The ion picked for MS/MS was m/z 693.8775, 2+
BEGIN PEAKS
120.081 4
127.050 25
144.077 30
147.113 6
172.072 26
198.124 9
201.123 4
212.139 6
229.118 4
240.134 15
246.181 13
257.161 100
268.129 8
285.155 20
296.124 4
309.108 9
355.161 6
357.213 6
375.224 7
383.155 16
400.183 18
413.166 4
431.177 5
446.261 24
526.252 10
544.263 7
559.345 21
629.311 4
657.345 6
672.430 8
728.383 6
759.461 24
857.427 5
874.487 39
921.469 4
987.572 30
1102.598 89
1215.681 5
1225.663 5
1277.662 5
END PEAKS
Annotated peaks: [(144.077, "a1"), (147.113, "y1"), (172.072, "b1"), (201.123, "int SI"), (229.118, "int LD"), (246.181, "y2"), (257.161, "a2"), (268.129, "b2-NH3"), (285.155, "b2"), (357.213, "y3-H2O"), (375.224, "y3"), (383.155, "b3-NH3"), (400.183, "b3"), (431.177, "int DLDS"), (446.261, "y4"), (559.345, "y5"), (672.430, "y6"), (759.461, "y7"), (874.487, "y8"), (987.572, "y9"), (1102.598, "y10"), (1215.681, "y11")]
Ranking:
  (+57.02)-NLDLDSIIAEVK	0.70
Precursor neutral mass: 1385.740 Da

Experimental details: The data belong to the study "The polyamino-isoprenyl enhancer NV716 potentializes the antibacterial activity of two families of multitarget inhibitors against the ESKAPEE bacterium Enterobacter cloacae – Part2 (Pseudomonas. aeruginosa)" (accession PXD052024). Taxon: Pseudomonas aeruginosa BWHPSA046. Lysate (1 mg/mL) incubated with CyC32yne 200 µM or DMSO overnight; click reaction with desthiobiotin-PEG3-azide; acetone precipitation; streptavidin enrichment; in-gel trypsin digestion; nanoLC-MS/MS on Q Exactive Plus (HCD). The sample: strain: PAO1; material: total cell lysate; extract: streptavidin enrichment of desthiobiotin-clicked proteins. Digestion enzyme: trypsin. What were the spectra measured on? Q Exactive Plus. Fragments with a clear isotope pattern were recalculated as singly charged ions.